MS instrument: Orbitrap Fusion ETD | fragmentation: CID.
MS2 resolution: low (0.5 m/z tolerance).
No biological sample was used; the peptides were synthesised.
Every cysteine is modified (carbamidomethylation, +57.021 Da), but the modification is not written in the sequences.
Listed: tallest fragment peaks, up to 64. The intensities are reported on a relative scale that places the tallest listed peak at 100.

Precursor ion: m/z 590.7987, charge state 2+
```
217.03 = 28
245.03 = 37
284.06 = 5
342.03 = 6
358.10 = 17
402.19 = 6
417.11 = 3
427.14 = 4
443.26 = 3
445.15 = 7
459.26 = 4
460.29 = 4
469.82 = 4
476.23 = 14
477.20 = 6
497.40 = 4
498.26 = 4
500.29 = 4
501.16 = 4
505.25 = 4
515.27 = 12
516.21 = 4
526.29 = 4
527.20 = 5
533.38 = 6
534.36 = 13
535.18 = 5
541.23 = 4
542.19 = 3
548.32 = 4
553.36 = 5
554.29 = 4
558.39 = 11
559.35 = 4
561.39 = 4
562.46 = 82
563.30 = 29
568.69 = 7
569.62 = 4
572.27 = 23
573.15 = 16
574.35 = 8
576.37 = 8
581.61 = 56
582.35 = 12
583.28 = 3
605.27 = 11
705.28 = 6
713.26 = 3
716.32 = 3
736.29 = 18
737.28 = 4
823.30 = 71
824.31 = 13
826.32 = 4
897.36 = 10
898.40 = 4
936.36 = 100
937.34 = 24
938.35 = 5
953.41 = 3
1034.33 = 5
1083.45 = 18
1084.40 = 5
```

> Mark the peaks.
y(4) = 476.23, y(5) = 605.27, y(6) = 736.29, y(7) = 823.30, y(8) = 936.36, y(9) = 1083.45, b(2) = 245.03, b(3) = 358.10, b(4) = 445.15, b(6) = 705.28, b(9) = 1034.33, y(4)-NH3 = 459.26, b(4)-H2O = 427.14, a(2) = 217.03, a(4) = 417.11, p-H2O²⁺ = 581.61, y(6) iso1 = 737.28, y(7) iso1 = 824.31, y(8) iso1 = 937.34, y(9) iso1 = 1084.40

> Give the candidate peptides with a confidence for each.
* PFLSMESIEK (prob. 0.99)

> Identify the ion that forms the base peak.
m/z: 936.36 | Ion: y(8) | Description: the last 8 residues (LSMESIEK), charge 1+